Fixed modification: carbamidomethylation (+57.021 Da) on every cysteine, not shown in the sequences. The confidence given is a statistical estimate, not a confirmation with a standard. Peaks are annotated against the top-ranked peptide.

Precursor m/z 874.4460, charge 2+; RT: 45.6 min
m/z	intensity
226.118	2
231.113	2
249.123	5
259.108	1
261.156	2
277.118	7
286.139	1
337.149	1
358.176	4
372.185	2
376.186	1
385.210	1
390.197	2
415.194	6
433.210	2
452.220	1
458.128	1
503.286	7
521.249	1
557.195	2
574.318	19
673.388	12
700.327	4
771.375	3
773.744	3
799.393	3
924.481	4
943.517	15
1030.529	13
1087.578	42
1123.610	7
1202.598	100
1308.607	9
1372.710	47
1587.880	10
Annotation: y2 at 261.156, y3 at 390.197, y4 at 503.286, y5 at 574.318, y6 at 673.388, y9 at 943.517, y11 at 1087.578, y12 at 1202.598, y14 at 1372.710, b2 at 277.118, b3 at 376.186, b4 at 433.210, y3-H2O at 372.185, b2-H2O at 259.108, b3-H2O at 358.176, b4-H2O at 415.194, b7-H2O at 700.327, a2 at 249.123, int. GID at 286.139, int. VGID at 385.210
Sequence: EFVGIDGSGNVVALENK - 99%
Modified residues: none; Chemical formula: C76H122N20O27; Precursor mass error: -0.8 ppm; Intensity explained: 82%; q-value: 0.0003; Order not shown by the fragments: E1-F2, G7-S8, G9-V11, N16-K17

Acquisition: The digest was prepared with trypsin. For these measurements the instrument was Q Exactive.